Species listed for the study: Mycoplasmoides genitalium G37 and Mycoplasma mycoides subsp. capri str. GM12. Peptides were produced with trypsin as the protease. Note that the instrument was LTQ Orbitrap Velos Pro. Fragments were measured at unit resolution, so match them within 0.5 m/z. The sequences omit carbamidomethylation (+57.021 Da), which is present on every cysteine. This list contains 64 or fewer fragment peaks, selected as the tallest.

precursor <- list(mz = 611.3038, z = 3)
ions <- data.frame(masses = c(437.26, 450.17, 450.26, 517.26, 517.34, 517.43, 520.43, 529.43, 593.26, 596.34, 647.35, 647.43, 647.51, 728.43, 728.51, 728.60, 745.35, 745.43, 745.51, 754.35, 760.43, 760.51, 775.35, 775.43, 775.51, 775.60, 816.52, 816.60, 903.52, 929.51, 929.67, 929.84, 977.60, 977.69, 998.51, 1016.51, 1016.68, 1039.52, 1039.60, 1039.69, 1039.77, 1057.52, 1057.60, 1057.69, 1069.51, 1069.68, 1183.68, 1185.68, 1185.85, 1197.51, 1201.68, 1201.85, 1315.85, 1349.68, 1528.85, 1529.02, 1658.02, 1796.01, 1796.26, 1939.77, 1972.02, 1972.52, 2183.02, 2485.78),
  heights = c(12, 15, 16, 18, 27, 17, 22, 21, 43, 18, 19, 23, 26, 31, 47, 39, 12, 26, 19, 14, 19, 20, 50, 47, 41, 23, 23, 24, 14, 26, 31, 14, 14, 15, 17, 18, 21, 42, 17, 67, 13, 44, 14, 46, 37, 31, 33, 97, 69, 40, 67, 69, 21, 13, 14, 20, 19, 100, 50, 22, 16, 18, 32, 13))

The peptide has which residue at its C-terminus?
R, that is, arginine.

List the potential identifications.
RIETM[Oxidation]QPGSAEVNVER
Conf.: 0.99

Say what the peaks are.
[(517.34, "y4"), (520.43, "y10-18^2"), (529.43, "y10^2"), (593.26, "y11^2"), (647.51, "b5"), (728.43, "y6-17"), (745.43, "y6"), (775.35, "b6"), (816.60, "y7"), (903.52, "y8"), (929.67, "b8"), (998.51, "b9-18"), (1016.68, "b9"), (1039.60, "y10-18"), (1057.69, "y10"), (1185.68, "y11"), (1315.85, "b12"), (1529.02, "b14"), (1658.02, "b15")]

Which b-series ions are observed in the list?
b5, b6, b8, b9, b12, b14 and b15.

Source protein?
Lon protease (lon, Q6MTF4, Mycoplasma mycoides), residues 297 to 312.